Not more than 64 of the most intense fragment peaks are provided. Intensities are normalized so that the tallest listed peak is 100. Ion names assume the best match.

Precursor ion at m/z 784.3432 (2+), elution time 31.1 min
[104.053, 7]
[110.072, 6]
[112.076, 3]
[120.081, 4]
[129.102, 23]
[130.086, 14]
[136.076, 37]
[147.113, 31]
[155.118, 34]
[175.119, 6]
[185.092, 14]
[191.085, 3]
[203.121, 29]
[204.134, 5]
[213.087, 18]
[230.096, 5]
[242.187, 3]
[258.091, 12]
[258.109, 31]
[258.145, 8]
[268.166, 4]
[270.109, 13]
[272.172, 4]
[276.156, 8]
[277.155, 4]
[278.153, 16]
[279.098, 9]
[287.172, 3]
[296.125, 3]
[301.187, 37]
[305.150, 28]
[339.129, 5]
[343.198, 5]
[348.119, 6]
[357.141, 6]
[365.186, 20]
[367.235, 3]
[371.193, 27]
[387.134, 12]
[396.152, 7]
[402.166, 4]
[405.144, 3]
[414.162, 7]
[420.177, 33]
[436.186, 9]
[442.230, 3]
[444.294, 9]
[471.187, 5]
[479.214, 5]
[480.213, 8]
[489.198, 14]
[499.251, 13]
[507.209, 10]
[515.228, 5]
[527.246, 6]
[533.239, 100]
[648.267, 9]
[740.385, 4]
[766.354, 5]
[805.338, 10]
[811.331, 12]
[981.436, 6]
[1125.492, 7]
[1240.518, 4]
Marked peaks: y1 at 147.113, y2 at 276.156, y3 at 436.186, y4 at 533.239, y5 at 648.267, y6 at 811.331, y8 at 981.436, y10 at 1125.492, y11 at 1240.518, y1-H2O at 129.102, y1-NH3 at 130.086, y2-H2O at 258.145, y4-H2O at 515.228, a2 at 203.121, internal-PDG at 270.109, internal-PDGS at 357.141, internal-PC(+57.02)E at 387.134, internal-PDGSG at 414.162, internal-PDGSGI at 527.246, imm. M at 104.053, imm. Y at 136.076
Possible identities:
- VMPDGSGIYDPC(+57.02)EK [99%]
Modified residues: carbamidomethylation on C12
Chemical formula: C66H102N16O24S2
Error: +1.5 ppm
Intensity explained: 44%
From protein: Interleukin enhancer-binding factor 3 (ILF3, Q12906)
Species: Homo sapiens
Order not shown by the fragments: V1-P3, G5-S6, G7-I8

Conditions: Sample from Homo sapiens. Sample conditions: clinical group: histologically normal; time: adult; material: monocytes; extract: basic reversed-phase peptide fractionation; method: basic reversed-phase fractionation, LTQ Orbitrap Velos; fraction: 16. Acquired with HCD fragmentation.